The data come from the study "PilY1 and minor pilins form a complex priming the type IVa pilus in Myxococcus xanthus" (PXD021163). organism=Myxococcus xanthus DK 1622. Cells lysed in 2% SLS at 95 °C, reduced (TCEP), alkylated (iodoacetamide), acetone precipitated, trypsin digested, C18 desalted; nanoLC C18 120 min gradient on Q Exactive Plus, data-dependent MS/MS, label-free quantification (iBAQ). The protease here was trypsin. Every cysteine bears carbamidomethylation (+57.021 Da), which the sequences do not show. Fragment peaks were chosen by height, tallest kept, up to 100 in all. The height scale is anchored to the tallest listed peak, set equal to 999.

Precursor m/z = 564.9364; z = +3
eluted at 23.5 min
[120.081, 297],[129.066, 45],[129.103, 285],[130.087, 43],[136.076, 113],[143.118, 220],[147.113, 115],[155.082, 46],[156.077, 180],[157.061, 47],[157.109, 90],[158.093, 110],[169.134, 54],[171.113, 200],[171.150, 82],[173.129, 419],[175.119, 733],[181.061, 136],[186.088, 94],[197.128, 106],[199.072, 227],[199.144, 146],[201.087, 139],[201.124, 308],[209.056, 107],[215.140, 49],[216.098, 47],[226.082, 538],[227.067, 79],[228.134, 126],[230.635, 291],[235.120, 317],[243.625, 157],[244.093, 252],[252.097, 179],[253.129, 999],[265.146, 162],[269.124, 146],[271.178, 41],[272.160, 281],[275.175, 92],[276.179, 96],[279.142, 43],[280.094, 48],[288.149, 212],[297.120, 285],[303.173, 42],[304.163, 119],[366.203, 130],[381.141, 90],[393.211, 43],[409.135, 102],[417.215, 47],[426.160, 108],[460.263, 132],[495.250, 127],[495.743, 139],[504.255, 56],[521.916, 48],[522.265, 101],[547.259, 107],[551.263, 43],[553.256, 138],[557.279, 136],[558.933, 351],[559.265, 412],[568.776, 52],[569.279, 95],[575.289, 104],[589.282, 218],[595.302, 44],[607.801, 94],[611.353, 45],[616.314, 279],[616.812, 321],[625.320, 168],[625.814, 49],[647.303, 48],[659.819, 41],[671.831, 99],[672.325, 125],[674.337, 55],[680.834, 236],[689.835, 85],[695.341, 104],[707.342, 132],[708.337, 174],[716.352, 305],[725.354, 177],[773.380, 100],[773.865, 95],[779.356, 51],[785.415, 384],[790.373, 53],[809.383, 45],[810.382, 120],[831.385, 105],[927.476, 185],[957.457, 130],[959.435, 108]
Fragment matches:
y1: 175.119
y2: 304.163
y3: 460.263
y3^2: 230.635
y4: 575.289
y4^2: 288.149
y5^2: 366.203
y7^2: 504.255
y8^2: 568.776
y9^2: 625.320
y10^2: 689.835
y11^2: 725.354
b2: 244.093
y1-18: 157.109
y1-17: 158.093
y4-18: 557.279
y4-18^2: 279.142
y7-18^2: 495.250
y7-17^2: 495.743
y9-18^2: 616.314
y10-18^2: 680.834
y11-18^2: 716.352
y12-18^2: 773.380
y12-17^2: 773.865
b2-18: 226.082
b2-17: 227.067
b3-18: 297.120
b4-18: 426.160
a2: 216.098
prec-18^3: 558.933
prec-17^3: 559.265
int NA: 186.088
int AE: 201.087
imm(F): 120.081
y9-18^2 M+1: 616.812
Call: ENAELEFERN(+0.98)RER
Confidence: 0.99
PTMs: deamidation on N10; Elemental formula: C69H109N23O27; Theoretical neutral mass: 1691.7863 Da; Explained intensity: 44%; Bonds covered: 10 of 12; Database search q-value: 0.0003; Protein match: Aconitate hydratase (acnA, Q1DCK3); Species: Myxococcus xanthus